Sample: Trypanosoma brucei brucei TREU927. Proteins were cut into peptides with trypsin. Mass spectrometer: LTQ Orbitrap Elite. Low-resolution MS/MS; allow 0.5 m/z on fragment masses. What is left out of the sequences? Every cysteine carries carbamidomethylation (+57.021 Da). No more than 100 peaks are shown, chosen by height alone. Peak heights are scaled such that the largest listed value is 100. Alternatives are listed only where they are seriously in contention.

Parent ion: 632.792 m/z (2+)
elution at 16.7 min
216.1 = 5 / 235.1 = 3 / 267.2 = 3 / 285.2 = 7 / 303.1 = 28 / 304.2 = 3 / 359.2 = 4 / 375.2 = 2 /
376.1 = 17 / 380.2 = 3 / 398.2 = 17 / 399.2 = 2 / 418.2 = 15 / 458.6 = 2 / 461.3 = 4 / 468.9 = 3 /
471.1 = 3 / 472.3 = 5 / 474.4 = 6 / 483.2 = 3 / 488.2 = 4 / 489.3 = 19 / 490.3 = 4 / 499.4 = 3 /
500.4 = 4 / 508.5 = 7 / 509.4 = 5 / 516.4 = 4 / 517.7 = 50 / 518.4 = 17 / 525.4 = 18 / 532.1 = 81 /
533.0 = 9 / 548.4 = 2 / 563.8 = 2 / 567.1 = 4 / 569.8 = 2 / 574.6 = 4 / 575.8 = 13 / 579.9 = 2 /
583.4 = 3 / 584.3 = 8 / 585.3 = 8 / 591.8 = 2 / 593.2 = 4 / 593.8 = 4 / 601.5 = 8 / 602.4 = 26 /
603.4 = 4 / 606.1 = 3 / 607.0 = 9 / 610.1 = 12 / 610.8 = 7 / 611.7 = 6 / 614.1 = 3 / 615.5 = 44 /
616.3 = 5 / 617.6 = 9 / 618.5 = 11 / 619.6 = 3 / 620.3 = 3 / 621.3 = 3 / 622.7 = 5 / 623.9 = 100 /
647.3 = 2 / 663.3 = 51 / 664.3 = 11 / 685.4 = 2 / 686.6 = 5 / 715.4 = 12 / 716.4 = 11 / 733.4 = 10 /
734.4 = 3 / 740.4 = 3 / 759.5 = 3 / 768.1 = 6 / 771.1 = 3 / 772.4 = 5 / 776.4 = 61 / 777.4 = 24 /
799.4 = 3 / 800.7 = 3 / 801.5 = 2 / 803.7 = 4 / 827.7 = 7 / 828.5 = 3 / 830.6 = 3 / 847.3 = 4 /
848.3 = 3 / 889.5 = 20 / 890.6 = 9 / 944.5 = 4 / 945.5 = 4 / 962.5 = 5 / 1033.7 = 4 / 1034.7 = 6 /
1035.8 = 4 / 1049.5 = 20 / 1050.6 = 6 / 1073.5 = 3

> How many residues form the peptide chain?
The peptide is 10 residues long.

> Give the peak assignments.
216.1: b2; 285.2: y2-H2O; 303.1: y2; 359.2: b3-NH3; 376.1: b3; 418.2: y3; 461.3: a4; 472.3: b4-NH3; 489.3: b4; 490.3: b4 13C; 525.4: y8²⁺; 532.1: y4; 533.0: y4 13C; 575.8: y9²⁺; 584.3: b5-H2O; 585.3: b5-NH3; 602.4: b5; 603.4: b5 13C; 623.9: prec-H2O²⁺; 663.3: y5; 664.3: y5 13C; 715.4: b6-H2O; 733.4: b6; 734.4: b6 13C; 776.4: y6; 777.4: y6 13C; 889.5: y7; 890.6: y7 13C; 944.5: b8-H2O; 962.5: b8; 1049.5: y8; 1050.6: y8 13C; 1073.5: b9-NH3

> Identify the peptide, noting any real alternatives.
NTCILMNDQR - 0.99

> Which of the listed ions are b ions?
b2, b3, b4, b5, b6 and b8.

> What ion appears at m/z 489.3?
The peak at m/z 489.3 belongs to b4, i.e. the first 4 residues (NTCI), charge 1+.

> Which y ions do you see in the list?
y2, y3, y4, y5, y6, y7, y8 and y9.